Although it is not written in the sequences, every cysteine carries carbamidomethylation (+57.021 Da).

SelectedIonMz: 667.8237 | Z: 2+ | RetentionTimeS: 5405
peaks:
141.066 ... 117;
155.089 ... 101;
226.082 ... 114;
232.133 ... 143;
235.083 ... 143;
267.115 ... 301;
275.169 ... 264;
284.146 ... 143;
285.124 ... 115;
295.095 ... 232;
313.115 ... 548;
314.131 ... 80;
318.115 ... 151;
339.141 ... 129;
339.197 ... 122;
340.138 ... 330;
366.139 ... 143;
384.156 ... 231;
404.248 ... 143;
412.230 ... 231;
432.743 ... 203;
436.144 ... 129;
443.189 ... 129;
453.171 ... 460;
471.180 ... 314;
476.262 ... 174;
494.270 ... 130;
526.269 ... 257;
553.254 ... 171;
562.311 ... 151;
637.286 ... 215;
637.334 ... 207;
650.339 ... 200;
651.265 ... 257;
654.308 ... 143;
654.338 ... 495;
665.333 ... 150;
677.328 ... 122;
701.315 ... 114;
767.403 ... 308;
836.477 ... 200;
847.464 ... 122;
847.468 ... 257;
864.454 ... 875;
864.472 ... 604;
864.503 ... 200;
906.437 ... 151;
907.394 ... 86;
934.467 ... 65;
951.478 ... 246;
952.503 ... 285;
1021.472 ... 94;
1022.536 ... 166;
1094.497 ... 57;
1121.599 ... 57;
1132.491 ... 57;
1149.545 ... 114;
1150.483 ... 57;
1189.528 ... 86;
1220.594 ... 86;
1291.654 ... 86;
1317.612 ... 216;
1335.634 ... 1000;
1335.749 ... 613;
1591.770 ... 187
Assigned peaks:
| m/z | ion |
|---|---|
| 226.08 | b2 |
| 275.17 | y2 |
| 285.12 | a3 |
| 313.12 | b3 |
| 366.14 | b4-H2O |
| 384.16 | b4 |
| 412.23 | y3 |
| 432.74 | y7++ |
| 443.19 | a5 |
| 453.17 | b5-H2O |
| 471.18 | b5 |
| 476.26 | y8++ |
| 526.27 | y4 |
| 654.34 | y5 |
| 767.40 | y6 |
| 864.47 | y7 |
| 934.47 | y8-NH3 |
| 1022.54 | y9 |
Proposed peptide: [-17.0265]-QNSASPIQNHQK
Confidence in the match: confident, 99%
Alternatives: none close
PTMs: cyclisation to pyroglutamate on the N-terminus; Theoretical neutral mass: 1333.6375 Da; Matched intensity: 34%; Bond coverage: 9 of 11; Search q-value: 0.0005

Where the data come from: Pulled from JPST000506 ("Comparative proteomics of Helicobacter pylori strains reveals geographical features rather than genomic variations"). Sample conditions: organism: Helicobacter pylori. The enzyme used for digestion was trypsin.